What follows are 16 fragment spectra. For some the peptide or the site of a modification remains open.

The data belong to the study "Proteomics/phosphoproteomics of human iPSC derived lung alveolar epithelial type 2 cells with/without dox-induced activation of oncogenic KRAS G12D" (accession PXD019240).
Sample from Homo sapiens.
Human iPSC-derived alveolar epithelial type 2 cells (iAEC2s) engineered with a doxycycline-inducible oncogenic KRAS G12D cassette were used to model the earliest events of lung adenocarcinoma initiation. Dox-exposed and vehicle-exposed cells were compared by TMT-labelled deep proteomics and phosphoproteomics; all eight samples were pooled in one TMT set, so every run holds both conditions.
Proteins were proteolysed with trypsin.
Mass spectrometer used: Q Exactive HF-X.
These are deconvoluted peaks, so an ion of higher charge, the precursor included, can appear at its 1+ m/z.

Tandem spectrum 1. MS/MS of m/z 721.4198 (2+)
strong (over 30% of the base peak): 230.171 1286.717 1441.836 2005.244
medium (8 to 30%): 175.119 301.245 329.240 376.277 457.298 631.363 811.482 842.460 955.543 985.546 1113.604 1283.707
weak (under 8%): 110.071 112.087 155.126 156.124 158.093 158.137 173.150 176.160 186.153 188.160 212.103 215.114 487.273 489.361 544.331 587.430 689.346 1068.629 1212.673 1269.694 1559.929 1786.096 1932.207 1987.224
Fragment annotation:
mz,ion
175.119,y(1) +R
811.482,y(8)
985.546,y(10) +SS
1113.604,y(11) +Q
329.240,b(1) +[TMT6plex]-V
457.298,b(2) +Q
544.331,b(3) +S
631.363,b(4) +S
842.460,b(6) +PN
955.543,b(7) +L
1068.629,b(8) +L
158.093,y(1)-NH3
215.114,y(2)-NH3
301.245,a(1)
1441.836,p
112.087,imm(R-NH3)
230.171,whole tag
First choice: [TMT6plex]-VQSSPNLLAAGR - almost certain, 99%
Elemental formula: C59[13C]4H109N18[15N]O19
Theoretical neutral mass: 1440.8252 Da
Explained intensity: 61%

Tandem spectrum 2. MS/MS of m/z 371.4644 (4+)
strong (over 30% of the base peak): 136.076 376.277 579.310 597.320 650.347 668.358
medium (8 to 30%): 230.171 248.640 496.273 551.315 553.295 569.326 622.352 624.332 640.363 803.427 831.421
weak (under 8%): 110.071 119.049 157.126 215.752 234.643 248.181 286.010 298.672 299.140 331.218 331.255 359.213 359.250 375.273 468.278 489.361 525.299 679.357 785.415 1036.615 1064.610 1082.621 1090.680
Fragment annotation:
mz,ion
376.277,y(1) +K[TMT6plex]
489.361,y(2) +I
359.213,b(1) +[TMT6plex]-E
496.273,b(2) +H
248.640,b(2)²⁺
597.320,b(3) +T
668.358,b(4) +A
831.421,b(5) +Y
359.250,y(1)-NH3
579.310,b(3)-H2O
650.347,b(4)-H2O
331.218,a(1)
468.278,a(2)
569.326,a(3)
640.363,a(4)
803.427,a(5)
110.071,imm(H)
136.076,imm(Y)
230.171,whole tag
First choice: [TMT6plex]-EHTAYYIK[TMT6plex] - almost certain, 99%
Elemental formula: C64[13C]8H109N13[15N]2O18
Theoretical neutral mass: 1481.8284 Da
Explained intensity: 81%
Species: Homo sapiens

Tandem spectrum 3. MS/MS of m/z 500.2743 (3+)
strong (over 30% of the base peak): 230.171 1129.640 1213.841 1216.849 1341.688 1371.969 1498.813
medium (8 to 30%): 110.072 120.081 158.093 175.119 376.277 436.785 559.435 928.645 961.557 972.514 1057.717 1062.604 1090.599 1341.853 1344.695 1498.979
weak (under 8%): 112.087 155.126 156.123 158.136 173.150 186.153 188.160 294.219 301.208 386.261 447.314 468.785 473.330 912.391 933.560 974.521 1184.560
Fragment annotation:
mz,ion
175.119,y(1) +R
912.391,y(8)
294.219,b(1)²⁺ +[TMT6plex]-K[TMT6plex]
961.557,b(5)
1090.599,b(6) +E
158.093,y(1)-NH3
559.435,a(1)
933.560,a(5)
1062.604,a(6)
1498.813,p
112.087,imm(R-NH3)
120.081,imm(F)
230.171,whole tag
First choice: [TMT6plex]-K[TMT6plex]MGGEEFSR - almost certain, 99%
Elemental formula: C59[13C]8H109N15[15N]2O19S
Theoretical neutral mass: 1497.8015 Da
Explained intensity: 41%
Species: Homo sapiens

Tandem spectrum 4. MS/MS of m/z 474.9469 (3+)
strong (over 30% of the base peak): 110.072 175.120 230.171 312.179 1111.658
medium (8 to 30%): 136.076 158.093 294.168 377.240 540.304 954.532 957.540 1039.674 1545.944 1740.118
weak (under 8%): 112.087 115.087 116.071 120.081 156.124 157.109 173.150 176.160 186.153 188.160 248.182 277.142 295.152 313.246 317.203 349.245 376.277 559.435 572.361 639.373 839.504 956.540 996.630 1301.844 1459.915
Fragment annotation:
mz,ion
175.120,y(1) +R
312.179,y(2) +H
377.240,b(1) +[TMT6plex]-F
540.304,b(2) +Y
639.373,b(3) +V
996.630,b(4) +K[TMT6plex]
1111.658,b(5) +D
157.109,y(1)-H2O
158.093,y(1)-NH3
294.168,y(2)-H2O
295.152,y(2)-NH3
349.245,a(1)
572.361,int. VK[TMT6plex]D
110.072,imm(H)
112.087,imm(R-NH3)
120.081,imm(F)
136.076,imm(Y)
230.171,whole tag
First choice: [TMT6plex]-FYVK[TMT6plex]DHR - almost certain, 99%
Elemental formula: C61[13C]8H105N15[15N]2O15
Theoretical neutral mass: 1421.8185 Da
Explained intensity: 75%
Species: Homo sapiens

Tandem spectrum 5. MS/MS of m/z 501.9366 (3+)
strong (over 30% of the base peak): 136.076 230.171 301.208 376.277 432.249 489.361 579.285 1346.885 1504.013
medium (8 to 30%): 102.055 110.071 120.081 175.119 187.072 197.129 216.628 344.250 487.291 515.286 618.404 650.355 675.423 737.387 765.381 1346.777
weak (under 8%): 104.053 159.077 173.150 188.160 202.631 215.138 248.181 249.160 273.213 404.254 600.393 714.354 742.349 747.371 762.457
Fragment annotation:
mz,ion
376.277,y(1) +K[TMT6plex]
489.361,y(2) +L
618.404,y(3) +E
675.423,y(4) +G
762.457,y(5) +S
301.208,b(1) +[TMT6plex]-A
432.249,b(2) +M
579.285,b(3) +M[Oxidation]
742.349,b(4) +Y
600.393,y(3)-H2O
515.286,b(3)-CH4SO
765.381,b(5)-CH4SO
273.213,a(1)
404.254,a(2)
714.354,a(4)
159.077,int. GE-CO
187.072,int. GE
102.055,imm(E)
104.053,imm(M)
136.076,imm(Y)
230.171,whole tag
First choice: [TMT6plex]-AMM[Oxidation]YSGELK[TMT6plex] - almost certain, 99%
Elemental formula: C60[13C]8H112N12[15N]2O19S2
Theoretical neutral mass: 1502.7879 Da
Explained intensity: 73%
Species: Homo sapiens

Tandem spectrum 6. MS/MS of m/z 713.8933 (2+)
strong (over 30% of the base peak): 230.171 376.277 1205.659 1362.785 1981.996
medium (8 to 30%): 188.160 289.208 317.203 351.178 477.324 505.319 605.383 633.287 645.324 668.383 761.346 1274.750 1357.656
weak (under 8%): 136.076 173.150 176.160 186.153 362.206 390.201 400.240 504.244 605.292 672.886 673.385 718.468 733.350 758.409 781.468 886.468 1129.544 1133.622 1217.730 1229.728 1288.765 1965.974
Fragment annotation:
mz,ion
376.277,y(1) +K[TMT6plex]
477.324,y(2) +T
605.383,y(3) +Q
718.468,y(4) +L
317.203,b(1) +[TMT6plex]-S
645.324,b(4)-CH4SO
758.409,b(5)-CH4SO
886.468,b(6)-CH4SO
289.208,a(1)
230.171,whole tag
First choice: [TMT6plex]-SMM[Oxidation]NLQTK[TMT6plex] - about even, 55% or [TMT6plex]-SM[Oxidation]MNLQTK[TMT6plex] - less likely, 35%
Localization is not certain.
Species: Homo sapiens

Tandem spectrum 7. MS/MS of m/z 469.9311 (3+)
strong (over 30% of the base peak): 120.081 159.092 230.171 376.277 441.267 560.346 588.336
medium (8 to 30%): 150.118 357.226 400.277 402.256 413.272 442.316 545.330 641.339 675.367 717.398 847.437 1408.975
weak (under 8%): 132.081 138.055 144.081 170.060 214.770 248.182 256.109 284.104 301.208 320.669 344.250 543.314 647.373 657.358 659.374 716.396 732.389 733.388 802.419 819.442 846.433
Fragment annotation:
mz,ion
376.277,y(1) +K[TMT6plex]
441.267,b(2) +[TMT6plex]-PN
588.336,b(3) +F
675.367,b(4) +S
732.389,b(5) +G
846.433,b(6) +N
545.330,y(2)-NH3
659.374,y(3)-NH3
716.396,y(4)-NH3
657.358,b(4)-H2O
413.272,a(2)
560.346,a(3)
647.373,a(4)
120.081,imm(F)
159.092,imm(W)
230.171,whole tag
First choice: [TMT6plex]-PNFSGNWK[TMT6plex] - almost certain, 99%
Elemental formula: C60[13C]8H100N14[15N]2O16
Theoretical neutral mass: 1406.7712 Da
Explained intensity: 74%
Species: Homo sapiens

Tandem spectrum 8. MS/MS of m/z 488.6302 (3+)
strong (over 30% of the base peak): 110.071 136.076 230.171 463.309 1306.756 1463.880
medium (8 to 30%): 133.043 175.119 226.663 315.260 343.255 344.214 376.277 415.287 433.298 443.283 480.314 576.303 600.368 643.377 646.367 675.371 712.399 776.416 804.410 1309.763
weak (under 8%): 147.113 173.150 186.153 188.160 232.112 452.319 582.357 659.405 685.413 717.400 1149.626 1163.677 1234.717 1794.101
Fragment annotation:
mz,ion
175.119,y(1) +R
1163.677,y(9)
576.303,b(4)
675.371,b(5) +V
659.405,y(4)-NH3
1463.880,p
230.171,whole tag
First choice: [TMT6plex]-ASMGVLSGK[TMT6plex]R - highly likely, 90%
Elemental formula: C57[13C]8H116N16[15N]2O17S
Theoretical neutral mass: 1462.8696 Da
Explained intensity: 30%
Species: Homo sapiens

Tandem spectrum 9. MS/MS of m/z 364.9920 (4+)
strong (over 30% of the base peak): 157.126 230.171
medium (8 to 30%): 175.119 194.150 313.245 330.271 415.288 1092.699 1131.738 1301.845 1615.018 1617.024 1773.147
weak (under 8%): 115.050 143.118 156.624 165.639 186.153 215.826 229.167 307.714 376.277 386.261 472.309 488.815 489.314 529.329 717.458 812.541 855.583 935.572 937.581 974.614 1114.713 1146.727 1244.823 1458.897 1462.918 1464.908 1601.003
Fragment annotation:
mz,ion
376.277,y(1) +K[TMT6plex]
812.541,b(4)
230.171,whole tag
First choice: [TMT6plex]-K[TMT6plex]PAGATPK[TMT6plex] - highly likely, 90%
Elemental formula: C58[13C]12H120N13[15N]3O16
Theoretical neutral mass: 1455.9382 Da
Explained intensity: 24%
Species: Homo sapiens

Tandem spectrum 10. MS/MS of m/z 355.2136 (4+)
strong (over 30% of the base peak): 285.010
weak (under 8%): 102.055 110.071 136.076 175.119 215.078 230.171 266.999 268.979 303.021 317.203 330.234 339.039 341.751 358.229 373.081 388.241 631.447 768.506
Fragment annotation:
mz,ion
175.119,y(1) +R
631.447,y(3) +VK[TMT6plex]
768.506,y(4) +H
358.229,b(1) +[TMT6plex]-Q
330.234,a(1)
102.055,imm(E)
110.071,imm(H)
136.076,imm(Y)
230.171,whole tag
First choice: [TMT6plex]-QYEHVK[TMT6plex]R - highly likely, 90%
Elemental formula: C58[13C]8H106N16[15N]2O16
Theoretical neutral mass: 1416.8243 Da
Explained intensity: 16%
Species: Homo sapiens

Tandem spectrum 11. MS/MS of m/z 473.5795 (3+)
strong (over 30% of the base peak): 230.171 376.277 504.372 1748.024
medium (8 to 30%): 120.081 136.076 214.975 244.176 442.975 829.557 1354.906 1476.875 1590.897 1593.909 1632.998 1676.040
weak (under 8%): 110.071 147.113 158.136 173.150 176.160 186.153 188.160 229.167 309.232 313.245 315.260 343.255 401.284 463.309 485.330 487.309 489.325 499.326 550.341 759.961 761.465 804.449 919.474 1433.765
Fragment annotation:
mz,ion
376.277,y(1) +K[TMT6plex]
463.309,y(2) +S
550.341,y(3) +S
120.081,imm(F)
230.171,whole tag
First choice: [TMT6plex]-M[Oxidation]EESFSSK[TMT6plex] - highly likely, 90%
Elemental formula: C55[13C]8H101N11[15N]2O21S
Theoretical neutral mass: 1417.7165 Da
Explained intensity: 37%
Species: Homo sapiens

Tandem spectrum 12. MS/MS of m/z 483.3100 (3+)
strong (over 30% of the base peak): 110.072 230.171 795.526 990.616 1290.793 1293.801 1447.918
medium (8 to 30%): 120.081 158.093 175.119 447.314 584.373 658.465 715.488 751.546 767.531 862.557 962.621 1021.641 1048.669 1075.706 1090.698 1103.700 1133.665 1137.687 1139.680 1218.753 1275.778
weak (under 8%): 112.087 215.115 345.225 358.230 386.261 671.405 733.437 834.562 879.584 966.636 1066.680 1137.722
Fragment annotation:
mz,ion
175.119,y(1) +R
345.225,y(3) +LG
733.437,y(6) +FQI
1090.698,y(7) +K[TMT6plex]
358.230,b(1) +[TMT6plex]-Q
715.488,b(2) +K[TMT6plex]
862.557,b(3) +F
990.616,b(4) +Q
1103.700,b(5) +I
158.093,y(1)-NH3
215.115,y(2)-NH3
834.562,a(3)
962.621,a(4)
1075.706,a(5)
1447.918,p
112.087,imm(R-NH3)
120.081,imm(F)
230.171,whole tag
First choice: [TMT6plex]-QK[TMT6plex]FQILGR - almost certain, 99%
Elemental formula: C61[13C]8H116N16[15N]2O15
Theoretical neutral mass: 1446.9077 Da
Explained intensity: 47%
Species: Homo sapiens

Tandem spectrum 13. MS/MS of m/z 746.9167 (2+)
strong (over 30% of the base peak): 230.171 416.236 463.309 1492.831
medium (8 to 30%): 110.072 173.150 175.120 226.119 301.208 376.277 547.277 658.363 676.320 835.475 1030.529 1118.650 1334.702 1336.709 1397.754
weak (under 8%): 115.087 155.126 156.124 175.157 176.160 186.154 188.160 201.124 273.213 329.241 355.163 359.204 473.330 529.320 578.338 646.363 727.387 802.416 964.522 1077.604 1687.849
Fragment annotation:
mz,ion
376.277,y(1) +K[TMT6plex]
463.309,y(2) +S
578.338,y(3) +D
835.475,y(6) +GSL
964.522,y(7) +E
1077.604,y(8) +L
301.208,b(1) +[TMT6plex]-A
416.236,b(2) +D
529.320,b(3) +L
658.363,b(4) +E
802.416,b(6) +GS
1030.529,b(8) +LD
273.213,a(1)
1492.831,p
230.171,whole tag
First choice: [TMT6plex]-ADLEGSLDSK[TMT6plex] - almost certain, 99%
Elemental formula: C58[13C]8H111N13[15N]2O23
Theoretical neutral mass: 1491.8186 Da
Explained intensity: 62%
Species: Homo sapiens

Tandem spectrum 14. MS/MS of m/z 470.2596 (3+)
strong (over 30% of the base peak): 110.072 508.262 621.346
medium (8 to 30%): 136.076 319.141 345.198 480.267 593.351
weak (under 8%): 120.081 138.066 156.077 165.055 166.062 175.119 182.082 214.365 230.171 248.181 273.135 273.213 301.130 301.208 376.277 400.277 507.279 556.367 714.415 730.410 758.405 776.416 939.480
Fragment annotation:
mz,ion
175.119,y(1) +R
301.208,b(1) +[TMT6plex]-A
400.277,b(2) +V
556.367,b(4) +VG
273.213,a(1)
136.076,imm(Y)
230.171,whole tag
First choice: [TMT6plex]-AVVGYEDGTIR - more likely than not, 75%

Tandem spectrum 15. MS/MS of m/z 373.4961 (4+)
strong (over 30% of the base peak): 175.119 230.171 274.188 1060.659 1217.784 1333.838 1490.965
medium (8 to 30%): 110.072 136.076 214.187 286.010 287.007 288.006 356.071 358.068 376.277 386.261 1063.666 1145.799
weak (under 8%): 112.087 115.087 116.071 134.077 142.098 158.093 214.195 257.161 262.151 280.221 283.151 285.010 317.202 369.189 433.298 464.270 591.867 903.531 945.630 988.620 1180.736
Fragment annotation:
mz,ion
175.119,y(1) +R
274.188,y(2) +V
1217.784,b(5)
158.093,y(1)-NH3
257.161,y(2)-NH3
1490.965,p
112.087,imm(R-NH3)
230.171,whole tag
First choice: [TMT6plex]-K[TMT6plex]TGK[TMT6plex]DVR - highly likely, 90%
Elemental formula: C57[13C]12H122N15[15N]3O17
Theoretical neutral mass: 1489.9549 Da
Explained intensity: 47%
Species: Homo sapiens

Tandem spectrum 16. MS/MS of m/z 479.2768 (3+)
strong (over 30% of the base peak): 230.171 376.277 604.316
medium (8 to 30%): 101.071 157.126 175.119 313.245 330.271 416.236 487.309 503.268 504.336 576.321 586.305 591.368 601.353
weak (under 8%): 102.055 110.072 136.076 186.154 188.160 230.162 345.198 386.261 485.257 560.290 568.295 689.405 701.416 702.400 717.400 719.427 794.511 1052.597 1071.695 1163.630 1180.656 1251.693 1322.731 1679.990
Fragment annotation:
mz,ion
376.277,y(1) +K[TMT6plex]
504.336,y(2) +Q
591.368,y(3) +S
719.427,y(4) +Q
345.198,b(1) +[TMT6plex]-D
416.236,b(2) +A
503.268,b(3) +S
604.316,b(4) +T
717.400,b(5) +L
487.309,y(2)-NH3
701.416,y(4)-H2O
702.400,y(4)-NH3
485.257,b(3)-H2O
586.305,b(4)-H2O
576.321,a(4)
689.405,a(5)
101.071,imm(Q)
230.171,whole tag
First choice: [TMT6plex]-DASTLQSQK[TMT6plex] - almost certain, 99%
Elemental formula: C55[13C]8H108N14[15N]2O21
Theoretical neutral mass: 1434.8084 Da
Explained intensity: 70%
Species: Homo sapiens